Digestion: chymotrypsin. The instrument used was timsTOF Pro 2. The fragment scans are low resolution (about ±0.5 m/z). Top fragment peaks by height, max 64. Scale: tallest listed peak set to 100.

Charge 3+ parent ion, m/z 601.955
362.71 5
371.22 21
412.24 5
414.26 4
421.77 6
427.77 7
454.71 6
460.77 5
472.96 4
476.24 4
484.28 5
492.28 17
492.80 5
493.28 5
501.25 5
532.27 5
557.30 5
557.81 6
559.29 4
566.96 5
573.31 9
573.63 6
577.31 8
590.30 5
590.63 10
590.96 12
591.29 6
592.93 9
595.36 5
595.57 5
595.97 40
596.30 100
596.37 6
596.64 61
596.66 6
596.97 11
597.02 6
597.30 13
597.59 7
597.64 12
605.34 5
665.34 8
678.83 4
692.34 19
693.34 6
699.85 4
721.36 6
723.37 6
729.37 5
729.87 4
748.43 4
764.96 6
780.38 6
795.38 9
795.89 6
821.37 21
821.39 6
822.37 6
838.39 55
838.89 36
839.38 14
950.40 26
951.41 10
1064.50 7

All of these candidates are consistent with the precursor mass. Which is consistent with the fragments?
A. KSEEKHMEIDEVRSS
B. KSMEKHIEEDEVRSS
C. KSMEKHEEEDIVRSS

B

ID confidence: almost certain
Peak assignments: [(371.22, "b6++"), (427.77, "b7++"), (476.24, "b4"), (492.28, "b8++"), (577.31, "y5"), (596.30, "precursor-H2O+++"), (678.83, "b11++"), (692.34, "y6"), (693.34, "y6 iso1"), (723.37, "b6-H2O"), (729.37, "y12++"), (821.37, "y7"), (838.39, "y14++"), (950.40, "y8"), (951.41, "y8 iso1")]